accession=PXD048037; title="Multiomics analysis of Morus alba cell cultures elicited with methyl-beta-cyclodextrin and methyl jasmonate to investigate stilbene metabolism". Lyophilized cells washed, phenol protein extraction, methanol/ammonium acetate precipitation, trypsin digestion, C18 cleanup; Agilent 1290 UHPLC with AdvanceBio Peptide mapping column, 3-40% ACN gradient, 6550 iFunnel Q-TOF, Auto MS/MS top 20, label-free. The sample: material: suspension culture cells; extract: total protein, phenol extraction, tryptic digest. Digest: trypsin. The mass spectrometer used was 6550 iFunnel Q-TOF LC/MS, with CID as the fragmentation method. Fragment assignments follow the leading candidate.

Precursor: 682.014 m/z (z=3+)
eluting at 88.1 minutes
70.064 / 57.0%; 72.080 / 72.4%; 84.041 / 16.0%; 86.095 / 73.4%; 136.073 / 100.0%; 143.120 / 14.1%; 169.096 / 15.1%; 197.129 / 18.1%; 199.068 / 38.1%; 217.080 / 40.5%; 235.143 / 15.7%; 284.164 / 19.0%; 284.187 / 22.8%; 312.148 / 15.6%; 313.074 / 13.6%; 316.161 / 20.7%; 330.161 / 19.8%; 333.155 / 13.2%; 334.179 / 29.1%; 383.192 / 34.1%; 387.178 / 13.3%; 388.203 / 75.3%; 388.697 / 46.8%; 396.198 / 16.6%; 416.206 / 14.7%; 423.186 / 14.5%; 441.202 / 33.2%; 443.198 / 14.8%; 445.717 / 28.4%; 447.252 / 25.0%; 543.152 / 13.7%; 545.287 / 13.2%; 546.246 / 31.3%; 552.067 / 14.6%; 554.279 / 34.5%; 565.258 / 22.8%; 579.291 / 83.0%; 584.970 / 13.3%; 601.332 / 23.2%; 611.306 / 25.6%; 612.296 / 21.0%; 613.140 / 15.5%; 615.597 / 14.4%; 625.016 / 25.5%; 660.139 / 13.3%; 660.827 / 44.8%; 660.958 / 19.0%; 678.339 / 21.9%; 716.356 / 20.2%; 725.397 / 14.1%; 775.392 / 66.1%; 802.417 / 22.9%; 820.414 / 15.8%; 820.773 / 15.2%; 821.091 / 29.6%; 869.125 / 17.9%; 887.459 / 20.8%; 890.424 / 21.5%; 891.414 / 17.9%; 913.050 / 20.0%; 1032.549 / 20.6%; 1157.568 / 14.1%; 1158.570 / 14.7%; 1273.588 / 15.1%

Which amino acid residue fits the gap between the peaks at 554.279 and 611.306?
Measured gap 57.027 versus residue mass 57.021: a match to glycine (G).

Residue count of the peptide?
Peptide length = 19 residues.

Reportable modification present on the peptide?
Yes, the peptide carries cyclisation to pyroglutamate on the N-terminus.

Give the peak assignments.
136.07 [imm(Y)], 579.29 [y11^2+], 388.20 [y7^2+], 86.10 [imm(L/I)], 72.08 [imm(V)], 775.39 [y7], 70.06 [imm(P)], 660.83 [y12^2+], 217.08 [internal SE], 554.28 [b5], 383.19 [internal PAVD], 441.20 [b4], 334.18 [internal GIY], 445.72 [y8^2+], 611.31 [b6], 802.42 [y15^2+], 565.26 [y5], 678.34 [y6], 890.42 [y8], 887.46 [b8], 284.16 [a3], 197.13 [a2], 169.10 [internal PA], 1158.57 [y11 M+1], 423.19 [b4-H2O], 1157.57 [y11]

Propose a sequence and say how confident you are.
(pyro)-QISELGIYPAVDPLDSTSR
Confidence: very strong, 99%
Next best: none

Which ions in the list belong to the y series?
y5, y6, y7, y8, y11, y12 and y15.

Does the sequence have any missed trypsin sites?
No missed cleavages.

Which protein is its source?
ATP synthase subunit beta (L484_025862, W9R2H6, Morus notabilis), residues 414 to 432.

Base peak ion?
You are looking at imm(Y) at m/z 136.073, which corresponds to the immonium ion of tyrosine.